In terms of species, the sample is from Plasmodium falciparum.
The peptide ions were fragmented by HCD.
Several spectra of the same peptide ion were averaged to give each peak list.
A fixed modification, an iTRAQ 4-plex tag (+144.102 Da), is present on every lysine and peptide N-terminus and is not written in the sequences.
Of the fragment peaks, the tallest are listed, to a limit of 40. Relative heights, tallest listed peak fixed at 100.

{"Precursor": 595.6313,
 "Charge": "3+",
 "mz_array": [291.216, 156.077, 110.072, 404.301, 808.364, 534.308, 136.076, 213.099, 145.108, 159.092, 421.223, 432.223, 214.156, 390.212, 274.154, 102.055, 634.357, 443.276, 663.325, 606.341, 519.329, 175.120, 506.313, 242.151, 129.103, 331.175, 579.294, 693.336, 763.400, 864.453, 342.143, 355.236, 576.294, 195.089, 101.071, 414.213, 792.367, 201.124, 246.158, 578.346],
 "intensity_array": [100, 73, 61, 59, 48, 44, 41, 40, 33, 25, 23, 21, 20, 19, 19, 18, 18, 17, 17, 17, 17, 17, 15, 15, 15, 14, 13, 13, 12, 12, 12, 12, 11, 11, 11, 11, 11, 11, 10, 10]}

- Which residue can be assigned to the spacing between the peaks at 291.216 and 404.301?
  With a residue mass of 113.084, leucine or isoleucine (L/I) matches the gap of 113.085.

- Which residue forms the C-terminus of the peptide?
  Lysine (K).

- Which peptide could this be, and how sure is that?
  * ADTFNDLTEDDIK (prob. 0.99)

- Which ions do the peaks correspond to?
  102.055: immonium E | 145.108: tag ion | 291.216: y1 | 331.175: b2 | 404.301: y2 | 414.213: b3-18 | 432.223: b3 | 519.329: y3 | 579.294: b4 | 634.357: y4 | 693.336: b5 | 763.400: y5 | 808.364: b6 | 864.453: y6

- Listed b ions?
  b2, b3, b4, b5 and b6.

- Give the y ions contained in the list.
  y1, y2, y3, y4, y5 and y6.

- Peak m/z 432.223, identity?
  m/z 432.223, ion b3, the first 3 residues (ADT), charge 1+.